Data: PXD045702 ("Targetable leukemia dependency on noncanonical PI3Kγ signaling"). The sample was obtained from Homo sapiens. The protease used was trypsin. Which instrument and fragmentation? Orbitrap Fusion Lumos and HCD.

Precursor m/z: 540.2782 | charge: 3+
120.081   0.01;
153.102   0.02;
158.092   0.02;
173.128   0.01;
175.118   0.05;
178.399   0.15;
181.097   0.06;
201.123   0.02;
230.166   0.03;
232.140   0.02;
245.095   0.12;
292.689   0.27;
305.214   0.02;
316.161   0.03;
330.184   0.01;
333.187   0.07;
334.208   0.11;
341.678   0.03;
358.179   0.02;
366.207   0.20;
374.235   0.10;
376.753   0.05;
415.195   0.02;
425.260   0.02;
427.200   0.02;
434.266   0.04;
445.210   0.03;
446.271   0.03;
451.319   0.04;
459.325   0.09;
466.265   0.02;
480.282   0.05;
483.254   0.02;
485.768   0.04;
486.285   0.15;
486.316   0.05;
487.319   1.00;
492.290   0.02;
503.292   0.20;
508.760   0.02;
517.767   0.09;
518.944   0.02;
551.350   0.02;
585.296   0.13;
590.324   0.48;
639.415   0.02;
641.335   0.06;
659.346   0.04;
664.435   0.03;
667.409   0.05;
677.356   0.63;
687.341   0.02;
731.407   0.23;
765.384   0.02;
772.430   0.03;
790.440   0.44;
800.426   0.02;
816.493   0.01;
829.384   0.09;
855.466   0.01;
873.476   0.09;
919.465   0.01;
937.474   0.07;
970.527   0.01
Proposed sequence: [TMTpro]-S[Phospho]LPM[Oxidation]LSSGLTGR [very high, 99%]
Modifications: a TMTpro tag on the N-terminus, phosphorylation on S1 and oxidation on M4 | Error: +0.4 ppm | Bond coverage: 10 of 11 | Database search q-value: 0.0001 | Protein match: Bromo adjacent homology domain-containing 1 protein (BAHD1, Q8TBE0) | Organism: Homo sapiens
Fragment annotation:
175.12	y1
232.14	y2
333.19	y3
446.27	y4
503.29	y5
590.32	y6
677.36	y7
790.44	y8
937.47	y9
517.77	y10^2
585.30	b2
829.38	b4
158.09	y1-NH3
316.16	y3-NH3
659.35	y7-H2O
772.43	y8-H2O
873.48	y9-CH4SO
919.47	y9-H2O
970.53	y10-CH4SO
485.77	y10-CH4SO^2
508.76	y10-H2O^2
487.32	b2-H3PO4
731.41	b4-H3PO4
765.38	b4-CH4SO
518.94	p-CH4SO^3
173.13	int LS-CO
201.12	int LS
245.10	int PM[Oxidation]
358.18	int LPM[Oxidation]
445.21	int PM[Oxidation]LS
305.21	whole tag